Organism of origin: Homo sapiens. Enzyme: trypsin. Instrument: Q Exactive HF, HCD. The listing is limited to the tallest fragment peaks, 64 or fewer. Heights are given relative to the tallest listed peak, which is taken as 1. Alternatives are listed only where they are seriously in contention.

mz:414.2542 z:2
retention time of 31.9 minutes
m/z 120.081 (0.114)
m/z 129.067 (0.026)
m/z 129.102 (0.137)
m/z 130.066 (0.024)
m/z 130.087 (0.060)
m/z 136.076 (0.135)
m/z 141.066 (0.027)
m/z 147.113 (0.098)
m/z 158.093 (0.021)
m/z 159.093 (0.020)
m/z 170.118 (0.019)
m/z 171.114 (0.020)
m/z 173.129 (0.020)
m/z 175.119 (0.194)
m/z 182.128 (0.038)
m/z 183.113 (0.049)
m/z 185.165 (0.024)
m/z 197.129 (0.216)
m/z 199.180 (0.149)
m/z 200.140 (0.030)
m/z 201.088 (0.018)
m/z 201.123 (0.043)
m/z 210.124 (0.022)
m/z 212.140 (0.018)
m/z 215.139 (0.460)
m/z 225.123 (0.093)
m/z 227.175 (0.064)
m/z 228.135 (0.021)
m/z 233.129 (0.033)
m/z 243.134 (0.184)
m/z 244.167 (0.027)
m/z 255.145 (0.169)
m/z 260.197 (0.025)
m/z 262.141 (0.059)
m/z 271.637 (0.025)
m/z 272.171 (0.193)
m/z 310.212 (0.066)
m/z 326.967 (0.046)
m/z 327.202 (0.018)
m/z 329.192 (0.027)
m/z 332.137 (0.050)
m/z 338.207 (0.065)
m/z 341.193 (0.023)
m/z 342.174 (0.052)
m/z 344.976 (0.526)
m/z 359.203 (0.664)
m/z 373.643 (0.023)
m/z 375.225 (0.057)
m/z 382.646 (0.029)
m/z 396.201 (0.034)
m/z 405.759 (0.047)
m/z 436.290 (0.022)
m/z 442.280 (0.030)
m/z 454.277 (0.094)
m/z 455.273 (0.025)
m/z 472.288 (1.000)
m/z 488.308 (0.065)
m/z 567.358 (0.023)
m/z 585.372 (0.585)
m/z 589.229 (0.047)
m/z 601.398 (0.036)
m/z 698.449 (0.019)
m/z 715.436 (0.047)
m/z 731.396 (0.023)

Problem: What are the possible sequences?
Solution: EILSPLR - 85% or EILSLPR - 5%
Two adjacent residues could be the other way round.

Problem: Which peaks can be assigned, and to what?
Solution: 158.09 y1-NH3, 173.13 internal-LS-CO, 175.12 y1, 183.11 internal-LS-H2O, 199.18 internal-IL-CO, 201.12 internal-LS, 215.14 a2, 225.12 b2-H2O, 227.18 internal-IL, 228.14 y4-NH3(2+), 243.13 b2, 338.21 b3-H2O, 454.28 y4-H2O, 472.29 y4, 567.36 y5-H2O, 585.37 y5, 698.45 y6

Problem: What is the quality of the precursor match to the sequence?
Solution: Against the calculated m/z of 414.2529, the error is +3.1 ppm.

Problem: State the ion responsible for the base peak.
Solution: What appears at m/z 472.288 is y4, namely the last 4 residues (SPLR), charge 1+.

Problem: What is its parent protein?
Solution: von Willebrand factor A domain-containing protein 7 (VWA7, Q9Y334), residues 458 to 464; the same sequence is also encoded elsewhere (other genes: 1).

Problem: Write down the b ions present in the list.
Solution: b2.